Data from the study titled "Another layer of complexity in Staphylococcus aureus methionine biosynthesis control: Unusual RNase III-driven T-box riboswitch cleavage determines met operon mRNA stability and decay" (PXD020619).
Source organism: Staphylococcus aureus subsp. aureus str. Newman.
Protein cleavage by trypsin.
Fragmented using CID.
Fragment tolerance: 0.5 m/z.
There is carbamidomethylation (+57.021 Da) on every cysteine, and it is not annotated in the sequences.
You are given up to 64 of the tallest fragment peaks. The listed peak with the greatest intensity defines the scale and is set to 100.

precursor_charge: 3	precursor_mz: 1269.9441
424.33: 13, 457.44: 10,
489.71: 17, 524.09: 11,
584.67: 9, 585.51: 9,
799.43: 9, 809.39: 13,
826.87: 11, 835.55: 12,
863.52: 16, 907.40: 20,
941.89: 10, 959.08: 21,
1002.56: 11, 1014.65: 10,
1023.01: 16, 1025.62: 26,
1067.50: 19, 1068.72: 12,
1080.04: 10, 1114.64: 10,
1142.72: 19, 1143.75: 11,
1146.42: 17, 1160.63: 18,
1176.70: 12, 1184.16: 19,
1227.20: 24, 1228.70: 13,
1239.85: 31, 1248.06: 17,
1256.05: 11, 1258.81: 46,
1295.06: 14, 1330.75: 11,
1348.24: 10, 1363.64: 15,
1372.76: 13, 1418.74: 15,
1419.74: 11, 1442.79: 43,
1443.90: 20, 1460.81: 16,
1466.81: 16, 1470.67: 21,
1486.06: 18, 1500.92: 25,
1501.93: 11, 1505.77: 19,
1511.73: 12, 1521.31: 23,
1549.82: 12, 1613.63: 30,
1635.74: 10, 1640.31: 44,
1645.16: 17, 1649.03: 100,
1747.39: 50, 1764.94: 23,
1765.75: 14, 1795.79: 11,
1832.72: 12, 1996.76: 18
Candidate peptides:
  AAEESREQIEDAIQGADMVFVTSGMGGGTGTGAAPVVAK | 90%
Mass error: +0.4 ppm
Explained intensity: 25%
Measured neutral mass: 3806.810 Da
Marked peaks:
y6: 584.67
y19^2+: 809.39
b9: 1014.65
y14: 1142.72
b23^2+: 1239.85
b11: 1258.81
y16: 1330.75
b13: 1442.79
b13 iso1: 1443.90
b29-18^2+: 1460.81
y18-18: 1500.92
y18-18 iso1: 1501.93
y20: 1764.94
y20 iso1: 1765.75
b37^2+ or b17-18: 1795.79